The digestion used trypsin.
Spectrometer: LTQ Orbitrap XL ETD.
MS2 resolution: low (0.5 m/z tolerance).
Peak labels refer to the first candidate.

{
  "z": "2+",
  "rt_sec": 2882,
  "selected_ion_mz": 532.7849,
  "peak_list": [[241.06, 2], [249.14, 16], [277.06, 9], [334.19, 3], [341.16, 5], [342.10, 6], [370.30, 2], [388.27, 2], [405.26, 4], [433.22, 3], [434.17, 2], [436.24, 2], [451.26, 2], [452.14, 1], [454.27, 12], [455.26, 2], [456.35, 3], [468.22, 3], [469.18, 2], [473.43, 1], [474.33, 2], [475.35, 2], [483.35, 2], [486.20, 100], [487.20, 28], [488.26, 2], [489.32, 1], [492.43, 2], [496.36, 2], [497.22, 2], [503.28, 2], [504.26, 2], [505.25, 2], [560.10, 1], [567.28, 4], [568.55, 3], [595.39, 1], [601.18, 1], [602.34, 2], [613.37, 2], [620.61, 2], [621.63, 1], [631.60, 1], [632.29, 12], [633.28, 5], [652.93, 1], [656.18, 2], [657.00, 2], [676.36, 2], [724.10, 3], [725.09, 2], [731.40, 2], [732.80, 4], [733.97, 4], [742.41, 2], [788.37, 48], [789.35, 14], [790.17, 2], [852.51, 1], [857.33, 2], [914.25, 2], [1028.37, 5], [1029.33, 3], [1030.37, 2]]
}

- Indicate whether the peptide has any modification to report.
  No, there is none to report.

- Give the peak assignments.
  y5 (503.28), y6 (632.29), y7 (731.40), y8 (788.37), y9++ (451.26), b2 (277.06), b3 (334.19), b4 (433.22), y5-NH3 (486.20), a2 (249.14), a4 (405.26), y5-NH3 13C (487.20), y6 13C (633.28), y8 13C (789.35)

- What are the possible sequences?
  YLGVEDLAGK, 0.99

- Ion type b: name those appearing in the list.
  b2, b3 and b4.

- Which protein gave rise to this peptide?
  Putative 2-aminoethylphosphonate:pyruvateaminotransferase-likeprotein,putative (TCDM_03985, V5BMH1), residues 238 to 247.

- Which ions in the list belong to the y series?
  y5, y6, y7, y8 and y9.

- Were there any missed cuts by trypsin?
  None were missed.